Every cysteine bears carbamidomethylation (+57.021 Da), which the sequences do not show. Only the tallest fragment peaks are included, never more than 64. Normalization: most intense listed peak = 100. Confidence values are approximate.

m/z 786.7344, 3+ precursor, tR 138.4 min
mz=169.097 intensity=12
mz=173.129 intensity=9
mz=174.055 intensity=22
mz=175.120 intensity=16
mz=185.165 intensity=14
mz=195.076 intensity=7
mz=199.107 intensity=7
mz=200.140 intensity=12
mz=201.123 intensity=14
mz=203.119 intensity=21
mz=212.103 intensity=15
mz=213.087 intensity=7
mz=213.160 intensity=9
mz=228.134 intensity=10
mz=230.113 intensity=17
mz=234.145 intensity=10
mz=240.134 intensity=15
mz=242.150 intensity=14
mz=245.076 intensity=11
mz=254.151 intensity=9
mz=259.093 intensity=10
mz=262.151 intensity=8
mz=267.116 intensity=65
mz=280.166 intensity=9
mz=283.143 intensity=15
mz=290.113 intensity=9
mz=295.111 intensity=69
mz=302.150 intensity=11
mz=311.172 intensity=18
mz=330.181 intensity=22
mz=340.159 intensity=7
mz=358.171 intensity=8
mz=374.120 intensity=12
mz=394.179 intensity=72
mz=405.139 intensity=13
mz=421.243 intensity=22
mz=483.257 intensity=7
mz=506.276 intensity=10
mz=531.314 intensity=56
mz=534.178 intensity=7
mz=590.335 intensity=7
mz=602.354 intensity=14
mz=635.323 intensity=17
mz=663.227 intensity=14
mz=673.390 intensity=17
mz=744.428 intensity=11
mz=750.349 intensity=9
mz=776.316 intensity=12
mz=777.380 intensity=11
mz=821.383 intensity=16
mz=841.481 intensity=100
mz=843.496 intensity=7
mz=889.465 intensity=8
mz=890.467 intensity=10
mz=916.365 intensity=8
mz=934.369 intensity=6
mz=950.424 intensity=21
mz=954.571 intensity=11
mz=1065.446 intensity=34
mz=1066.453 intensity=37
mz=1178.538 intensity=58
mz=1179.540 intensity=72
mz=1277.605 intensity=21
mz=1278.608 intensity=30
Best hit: AW[+31.9898]DEEIASIQTQLPAAAPTVSK - probable
Modifications: dioxidation on W2
Molecular formula: C103H164N26O37
Calculated monoisotopic mass: 2357.1751 Da
Error: +2.7 ppm
Intensity explained: 29%
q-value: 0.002
Protein: NADH dehydrogenase [ubiquinone] 1 beta subcomplex subunit 9 (C16A3.5, Q18036)
Precursor neutral mass: 2357.181 Da
Order not fixed by the main ion series: A1-W2, A7-S8, I9-Q12, P18-V20, S21-K22
Assigned peaks: {"234.15": "y2", "240.13": "PAA internal", "290.11": "b2", "311.17": "PAAA internal", "358.17": "QTQ internal", "374.12": "DEE internal", "405.14": "b3", "421.24": "y9^2", "531.31": "y5", "534.18": "b4", "602.35": "y6", "663.23": "b5", "673.39": "y7", "744.43": "y8", "776.32": "b6", "841.48": "y9", "916.37": "b8-H2O", "934.37": "b8", "954.57": "y10"}

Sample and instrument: Species in the dataset: Caenorhabditis elegans and Homo sapiens. Protein digestion was performed with trypsin. The mass spectrometer used was Q Exactive HF, with HCD as the fragmentation method.